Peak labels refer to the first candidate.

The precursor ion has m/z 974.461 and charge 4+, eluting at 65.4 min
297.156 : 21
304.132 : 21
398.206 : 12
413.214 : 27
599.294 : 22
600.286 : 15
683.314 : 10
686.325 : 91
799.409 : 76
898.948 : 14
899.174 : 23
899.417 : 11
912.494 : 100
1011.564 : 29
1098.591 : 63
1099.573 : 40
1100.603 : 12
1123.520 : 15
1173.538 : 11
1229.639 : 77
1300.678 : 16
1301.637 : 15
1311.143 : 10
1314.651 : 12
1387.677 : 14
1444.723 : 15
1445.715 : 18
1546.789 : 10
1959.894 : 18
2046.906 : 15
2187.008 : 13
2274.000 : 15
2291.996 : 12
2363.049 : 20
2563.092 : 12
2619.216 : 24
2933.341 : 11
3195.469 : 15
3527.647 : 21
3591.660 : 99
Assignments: 413.214 [y3]; 599.294 [y4]; 686.325 [y5]; 799.409 [y6]; 912.494 [y7]; 1011.564 [y8]; 1098.591 [y9]; 1229.639 [y10]; 1300.678 [y11]; 1387.677 [y12]; 1444.723 [y13]; 2619.216 [y24]; 2933.341 [y27]; 3591.660 [y34]; 304.132 [b3]; 600.286 [b6]; 683.314 [b7-H2O]; 1123.520 [b22-NH3^2+]; 297.156 [int. PQA]; 1445.715 [y13 isotope]
Possible peptides:
1. AMTPQATGGFSQVGQRPM(+15.99)ASNESTGSAMSVLLSWHEK - 0.90
Formula: C164H260N48O56S3
Matched intensity: 71%
Cleavages seen: 15 of 36
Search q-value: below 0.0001
Measured neutral mass: 3893.815 Da
Order not shown by the fragments: A1-T3, P4-A6, T7-F10, S11-V13, G14-T24, H35-K37

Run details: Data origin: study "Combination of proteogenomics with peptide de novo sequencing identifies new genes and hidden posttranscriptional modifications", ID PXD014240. In terms of species, the sample is from Sordaria macrospora. Conditions of this sample: strain: R19027 (wild type); genotype: wild type; genome: PRJNA391581; material: mycelium; time: 7 days; medium: BMM liquid medium; method: trypsin digestion, pH 8. Protein digestion was performed with trypsin.